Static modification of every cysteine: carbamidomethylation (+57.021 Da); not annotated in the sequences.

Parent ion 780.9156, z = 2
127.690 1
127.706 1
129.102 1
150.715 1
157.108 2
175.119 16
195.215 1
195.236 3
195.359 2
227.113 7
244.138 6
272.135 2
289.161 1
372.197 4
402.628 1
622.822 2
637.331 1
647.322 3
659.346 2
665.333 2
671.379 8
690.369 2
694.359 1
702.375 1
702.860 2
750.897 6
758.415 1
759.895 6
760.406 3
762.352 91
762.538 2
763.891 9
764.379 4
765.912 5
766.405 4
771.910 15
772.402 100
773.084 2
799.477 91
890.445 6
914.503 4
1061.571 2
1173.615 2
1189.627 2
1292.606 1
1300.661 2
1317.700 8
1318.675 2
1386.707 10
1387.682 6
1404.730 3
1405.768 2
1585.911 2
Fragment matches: 157.108: y1-18 | 175.119: y1 | 227.113: b2-17 | 244.138: b2 | 272.135: y2-17 | 289.161: y2 | 372.197: b3 | 647.322: b5 | 659.346: y11^2 | 671.379: y6 | 762.352: b6 | 771.910: parent-18^2 | 772.402: parent-17^2 | 799.477: y7 | 890.445: b7 | 914.503: y8 | 1061.571: y9 | 1189.627: y10 | 1300.661: y11-17 | 1386.707: b12
Proposed sequence: SRQQFDKPSVVNR
Certainty: 99%
Matched intensity: 80% | Protein match: Small ribosomal subunit protein bS21 (rpsU, A0A3E4L322) | Position in protein: 34-46 | Residues whose order the peaks leave open: S1-R2, P8-V11

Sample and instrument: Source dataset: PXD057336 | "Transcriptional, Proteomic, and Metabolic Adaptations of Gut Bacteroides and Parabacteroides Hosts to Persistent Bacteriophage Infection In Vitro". Protease: trypsin. MS/MS on Orbitrap Exploris 480, fragmentation by HCD.